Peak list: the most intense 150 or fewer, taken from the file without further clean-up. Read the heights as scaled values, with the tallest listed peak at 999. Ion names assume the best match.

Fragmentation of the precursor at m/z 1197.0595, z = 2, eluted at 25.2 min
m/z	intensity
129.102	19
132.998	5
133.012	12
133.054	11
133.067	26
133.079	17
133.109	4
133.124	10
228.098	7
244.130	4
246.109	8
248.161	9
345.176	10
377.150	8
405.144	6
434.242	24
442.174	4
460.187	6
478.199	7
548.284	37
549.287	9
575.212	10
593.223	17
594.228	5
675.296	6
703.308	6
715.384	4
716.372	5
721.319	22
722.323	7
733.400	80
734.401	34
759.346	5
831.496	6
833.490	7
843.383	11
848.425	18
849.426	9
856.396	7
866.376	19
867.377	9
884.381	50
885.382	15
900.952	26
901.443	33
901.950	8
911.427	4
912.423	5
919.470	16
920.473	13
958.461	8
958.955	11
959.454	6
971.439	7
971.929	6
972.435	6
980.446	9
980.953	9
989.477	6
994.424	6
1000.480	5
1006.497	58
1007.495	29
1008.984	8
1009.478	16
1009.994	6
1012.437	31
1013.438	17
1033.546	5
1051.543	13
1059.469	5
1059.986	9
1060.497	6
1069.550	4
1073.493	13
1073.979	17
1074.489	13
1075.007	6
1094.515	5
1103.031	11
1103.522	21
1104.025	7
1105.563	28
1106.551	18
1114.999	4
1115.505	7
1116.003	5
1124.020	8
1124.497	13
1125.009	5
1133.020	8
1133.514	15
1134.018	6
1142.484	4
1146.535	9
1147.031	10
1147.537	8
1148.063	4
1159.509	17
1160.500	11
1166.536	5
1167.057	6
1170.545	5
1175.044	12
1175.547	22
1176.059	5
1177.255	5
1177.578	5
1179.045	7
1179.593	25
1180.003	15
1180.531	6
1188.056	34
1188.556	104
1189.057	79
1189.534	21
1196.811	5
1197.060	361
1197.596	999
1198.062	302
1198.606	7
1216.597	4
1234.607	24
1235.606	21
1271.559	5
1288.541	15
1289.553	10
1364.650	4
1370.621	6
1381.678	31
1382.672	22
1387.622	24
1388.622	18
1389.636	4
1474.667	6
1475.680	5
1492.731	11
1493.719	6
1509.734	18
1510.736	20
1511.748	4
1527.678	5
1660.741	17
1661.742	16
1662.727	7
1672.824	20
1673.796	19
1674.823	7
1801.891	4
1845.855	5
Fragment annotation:
y1-H2O: 129.102
b3-H2O: 228.098
int DK: 244.130
b3: 246.109
y2: 248.161
int TDK: 345.176
b4: 377.150
int GMTD: 405.144
y3: 434.242
b5-H2O: 460.187
b5: 478.199
y4: 548.284
y4 isotope: 549.287
b6-H2O: 575.212
b6: 593.223
b6 isotope: 594.228
b7-H2O: 703.308
y6-H2O: 715.384
y6-NH3: 716.372
b7: 721.319
b7 isotope: 722.323
y6: 733.400
y6 isotope: 734.401
y7: 848.425
y7 isotope: 849.426
b8-H2O: 866.376
b8-H2O isotope: 867.377
b8: 884.381
b8 isotope: 885.382
y15++: 900.952
y8-H2O: 901.443
y8: 919.470
y8 isotope: 920.473
y16++: 958.461
y16++ isotope: 958.955
y16++ 2nd isotope: 959.454
b18-H2O++: 971.439
b18++: 980.446
b18++ isotope: 980.953
y9-NH3: 989.477
b9-H2O: 994.424
y17-NH3++: 1000.480
y9: 1006.497
y9 isotope: 1007.495
y17++: 1008.984
y17++ isotope: 1009.478
b9: 1012.437
b9 isotope: 1013.438
b19++: 1073.493
y19-NH3++: 1094.515
y19++: 1103.031
y10: 1105.563
b20-H2O++: 1114.999
b20-NH3++: 1115.505
b20-NH3++ isotope: 1116.003
b20++: 1124.020
b10-NH3: 1142.484
y20++: 1146.535
y20++ isotope: 1147.031
y20++ 2nd isotope: 1147.537
b10: 1159.509
p-H2O++: 1188.056
p-NH3++: 1188.556
p-NH3++ isotope: 1189.057
p++: 1197.060
y11-H2O: 1216.597
y11: 1234.607
y11 isotope: 1235.606
b11: 1288.541
b11 isotope: 1289.553
y12-NH3: 1364.650
y12: 1381.678
y12 isotope: 1382.672
b12: 1387.622
b12 isotope: 1388.622
b12 2nd isotope: 1389.636
b13: 1474.667
b13 isotope: 1475.680
y13-NH3: 1492.731
y13: 1509.734
y13 isotope: 1510.736
y13 2nd isotope: 1511.748
b14-H2O: 1527.678
b15: 1660.741
b15 isotope: 1661.742
y14: 1672.824
b17: 1845.855
Best candidate: TSGMTDKYQFEVSADGKNWTK
Confidence: 99%
Lower-ranked matches: none close
PTMs: none
Molecular formula: C104H157N27O36S
Calculated monoisotopic mass: 2392.1005 Da
Cleavages seen: 19 of 20
Precursor neutral mass: 2392.104 Da

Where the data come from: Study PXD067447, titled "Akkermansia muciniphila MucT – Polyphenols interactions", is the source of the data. Species of origin: Akkermansia muciniphila ATCC BAA-835. Sample details: strain: MucT (ATCC BAA-835); material: cells; medium: basal medium; treatment: vehicle control; time: 12 h. Protein digestion was performed with trypsin. Fragmentation was carried out by HCD, with Orbitrap Exploris 480 as the instrument.